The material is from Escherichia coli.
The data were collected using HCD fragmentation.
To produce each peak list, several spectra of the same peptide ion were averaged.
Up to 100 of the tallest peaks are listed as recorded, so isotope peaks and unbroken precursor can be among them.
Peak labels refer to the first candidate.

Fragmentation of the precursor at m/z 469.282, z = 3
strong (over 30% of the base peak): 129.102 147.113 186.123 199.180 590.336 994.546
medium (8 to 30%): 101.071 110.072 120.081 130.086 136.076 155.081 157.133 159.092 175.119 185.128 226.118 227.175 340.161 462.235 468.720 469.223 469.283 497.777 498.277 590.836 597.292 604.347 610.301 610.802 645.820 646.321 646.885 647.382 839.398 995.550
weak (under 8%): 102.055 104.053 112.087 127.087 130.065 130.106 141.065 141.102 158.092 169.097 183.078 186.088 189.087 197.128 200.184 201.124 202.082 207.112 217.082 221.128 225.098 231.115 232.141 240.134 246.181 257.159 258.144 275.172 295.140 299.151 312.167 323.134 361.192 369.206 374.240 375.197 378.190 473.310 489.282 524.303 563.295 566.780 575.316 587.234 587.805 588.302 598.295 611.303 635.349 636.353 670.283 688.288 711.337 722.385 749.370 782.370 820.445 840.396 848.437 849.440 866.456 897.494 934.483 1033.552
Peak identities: 147.113 is y1 | 246.181 is y2 | 197.128 is y3 2+ | 897.494 is y7 | 994.546 is y8 | 497.777 is y8 2+ | 590.336 is y10 2+ | 227.175 is b2 | 129.102 is y1-H2O | 130.086 is y1-NH3 | 199.180 is a2 | 469.283 is precursor 3+ | 749.370 is internal PYRQGF | 101.071 is imm. Q | 112.087 is imm. R-NH3 | 120.081 is imm. F | 136.076 is imm. Y | 130.106 is y1-H2O 13C | 200.184 is a2 13C | 498.277 is y8 2+ 13C | 590.836 is y10 2+ 13C | 995.550 is y8 13C
Putative peptide: ILGKPYRQGFVK
How sure: very high
Other possibilities: n/a
Mods: none | Elemental formula: C67H108N18O15 | Theoretical neutral mass: 1404.8242 Da | Bond coverage: 6 of 11 | Order not fixed by the main ion series: G3-K4, Y6-G9